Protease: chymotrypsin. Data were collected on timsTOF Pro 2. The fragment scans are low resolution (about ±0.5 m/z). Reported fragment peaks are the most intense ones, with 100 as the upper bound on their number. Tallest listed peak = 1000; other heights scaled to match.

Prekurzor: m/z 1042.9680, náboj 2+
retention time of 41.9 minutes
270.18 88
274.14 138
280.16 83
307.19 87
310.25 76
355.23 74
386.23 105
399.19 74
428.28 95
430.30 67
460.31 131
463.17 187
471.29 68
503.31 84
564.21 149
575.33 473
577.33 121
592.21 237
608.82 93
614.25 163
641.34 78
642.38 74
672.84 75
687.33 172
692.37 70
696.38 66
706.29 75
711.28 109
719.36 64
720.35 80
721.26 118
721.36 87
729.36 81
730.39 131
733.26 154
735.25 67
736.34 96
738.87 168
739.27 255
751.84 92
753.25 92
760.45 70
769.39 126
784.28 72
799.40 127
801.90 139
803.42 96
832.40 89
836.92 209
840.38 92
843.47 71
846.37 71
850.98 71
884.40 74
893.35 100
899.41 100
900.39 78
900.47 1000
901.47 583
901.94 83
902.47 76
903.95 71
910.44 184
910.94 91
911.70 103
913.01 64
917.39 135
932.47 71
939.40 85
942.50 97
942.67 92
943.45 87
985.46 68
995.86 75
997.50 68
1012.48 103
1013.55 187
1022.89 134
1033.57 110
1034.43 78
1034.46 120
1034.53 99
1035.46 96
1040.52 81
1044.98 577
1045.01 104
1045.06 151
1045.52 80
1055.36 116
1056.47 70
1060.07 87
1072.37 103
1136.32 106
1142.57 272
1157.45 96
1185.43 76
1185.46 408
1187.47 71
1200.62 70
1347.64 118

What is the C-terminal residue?
That is leucine or isoleucine (L/I).

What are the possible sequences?
AM(ox)EDEFGFEIPDIDAEKL
Estimated confidence: 99%

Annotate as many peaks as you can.
460.31 [y4]; 575.33 [y5 +D]; 803.42 [y7 +DI]; 900.47 [y8 +P]; 1013.55 [y9 +I]; 1142.57 [y10 +E]; 463.17 [b4]; 592.21 [b5 +E]; 739.27 [b6 +F]; 1072.37 [b9 +GFE]; 1185.46 [b10 +I]; 721.26 [b6-H2O]; 564.21 [a5]; 711.28 [a6]; 1157.45 [a10]; 901.47 [y8 iso1]